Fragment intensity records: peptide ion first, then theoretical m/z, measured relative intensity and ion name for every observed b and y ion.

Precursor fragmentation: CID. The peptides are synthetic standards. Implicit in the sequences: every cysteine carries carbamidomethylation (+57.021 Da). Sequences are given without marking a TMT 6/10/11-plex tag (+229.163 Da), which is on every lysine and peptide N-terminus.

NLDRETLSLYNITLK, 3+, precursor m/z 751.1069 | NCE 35
```text
344.213, 2 [b1];
364.716, 1 [b4++];
376.276, 24 [y1];
429.238, 3 [b5++];
457.297, 3 [b2];
479.761, 3 [b6++];
489.360, 27 [y2];
490.803, 5 [y6++];
536.303, 4 [b7++];
572.324, 22 [b3];
579.819, 15 [b8++];
590.407, 67 [y3];
636.361, 26 [b9++];
697.926, 2 [y10++];
703.492, 22 [y4];
717.893, 35 [b10++];
774.915, 100 [b11++];
817.534, 31 [y5];
831.457, 34 [b12++];
840.498, 32 [y12++];
881.980, 24 [b13++];
898.012, 4 [y13++];
938.523, 5 [b14++];
954.554, 3 [y14++];
980.598, 10 [y6];
1071.600, 2 [b7];
1093.682, 2 [y7];
1158.632, 3 [b8];
1180.714, 2 [y8];
1271.716, 6 [b9];
1394.846, 1 [y10];
1434.779, 3 [b10];
1548.822, 2 [b11];
1661.906, 1 [b12]
```

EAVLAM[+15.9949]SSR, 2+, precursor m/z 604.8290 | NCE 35
```text
359.213, 67 [b1];
430.250, 67 [b2];
529.318, 100 [b3];
642.402, 67 [b4];
680.340, 33 [y6];
713.440, 100 [b5];
850.445, 67 [y8]
```

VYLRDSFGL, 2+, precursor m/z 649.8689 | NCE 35
```text
189.123, 1 [y2];
329.239, 17 [b1];
336.192, 1 [y3];
381.247, 13 [b4++];
438.761, 100 [b5++];
482.277, 10 [b6++];
492.302, 17 [b2];
538.251, 2 [y5];
555.811, 13 [b7++];
584.322, 26 [b8++];
605.386, 18 [b3];
694.352, 5 [y6];
761.487, 2 [b4];
807.436, 10 [y7];
876.514, 2 [b5];
963.546, 2 [b6];
970.499, 47 [y8];
1110.615, 3 [b7];
1167.636, 2 [b8]
```

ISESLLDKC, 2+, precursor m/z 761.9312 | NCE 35
```text
343.254, 15 [b1];
430.286, 8 [b2];
536.306, 98 [y2];
559.329, 21 [b3];
646.361, 16 [b4];
651.333, 15 [y3];
672.911, 52 [b8++];
872.529, 14 [b6];
877.501, 8 [y5];
964.534, 25 [y6];
987.556, 100 [b7];
1093.576, 6 [y7];
1180.608, 38 [y8]
```

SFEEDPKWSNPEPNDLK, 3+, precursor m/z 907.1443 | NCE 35
```text
317.202, 1 [b1];
376.276, 4 [y1];
489.360, 15 [y2];
593.313, 3 [b3];
604.387, 1 [y3];
646.350, 4 [b7++];
722.356, 4 [b4];
739.390, 2 [b8++];
782.906, 4 [b9++];
815.482, 19 [y5];
837.383, 65 [b5];
839.927, 19 [b10++];
934.436, 3 [b6];
942.025, 100 [y12++];
944.525, 4 [y6];
952.975, 20 [b12++];
999.538, 3 [y13++];
1041.578, 14 [y7];
1058.523, 1 [b14++];
1116.036, 17 [b15++];
1155.621, 2 [y8];
1172.578, 2 [b16++];
1202.115, 1 [y16++];
1242.653, 3 [y9];
1428.732, 1 [y10]
```

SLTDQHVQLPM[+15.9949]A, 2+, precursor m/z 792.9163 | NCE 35
```text
237.090, 2 [y2];
334.143, 60 [y3];
430.286, 3 [b2];
447.227, 12 [y4];
456.243, 10 [b6++];
505.777, 8 [b7++];
531.334, 6 [b3];
569.806, 52 [b8++];
575.286, 6 [y5];
578.277, 1 [y10++];
626.348, 58 [b9++];
634.819, 2 [y11++];
646.361, 30 [b4];
674.354, 8 [y6];
748.392, 32 [b11++];
774.419, 19 [b5];
811.413, 2 [y7];
911.478, 14 [b6];
939.472, 7 [y8];
1010.547, 34 [b7];
1054.499, 1 [y9];
1138.605, 30 [b8];
1251.689, 100 [b9]
```